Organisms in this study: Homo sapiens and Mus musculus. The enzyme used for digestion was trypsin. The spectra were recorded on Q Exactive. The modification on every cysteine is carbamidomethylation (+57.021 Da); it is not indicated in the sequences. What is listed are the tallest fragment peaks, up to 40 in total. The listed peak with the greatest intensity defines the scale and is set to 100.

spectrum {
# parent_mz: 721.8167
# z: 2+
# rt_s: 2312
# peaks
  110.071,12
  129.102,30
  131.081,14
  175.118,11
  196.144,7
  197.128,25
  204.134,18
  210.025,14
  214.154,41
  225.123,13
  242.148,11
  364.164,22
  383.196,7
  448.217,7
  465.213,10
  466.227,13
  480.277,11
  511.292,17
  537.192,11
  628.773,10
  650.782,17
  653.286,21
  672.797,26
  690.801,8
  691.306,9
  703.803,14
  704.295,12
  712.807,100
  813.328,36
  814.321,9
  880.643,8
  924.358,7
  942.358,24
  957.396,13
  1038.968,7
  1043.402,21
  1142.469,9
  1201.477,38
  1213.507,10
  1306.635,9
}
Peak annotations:
204.134,y2 +GK
364.164,y3 +C
465.213,y4 +T
653.286,y6 +ST
813.328,y7 +C
942.358,y8 +E
1043.402,y9 +T
1201.477,y11 +GT
242.148,b2 +QL
129.102,y1-H2O
924.358,y8-H2O
225.123,b2-NH3
383.196,b4-NH3
214.154,a2
712.807,parent-H2O²⁺
What it could be:
* QLGTTECSTTCGK (confidence 0.99)
Mods: only the fixed ones; Monoisotopic mass: 1441.6177 Da; Matched intensity: 57%; Backbone bonds with an ion: 8 of 12; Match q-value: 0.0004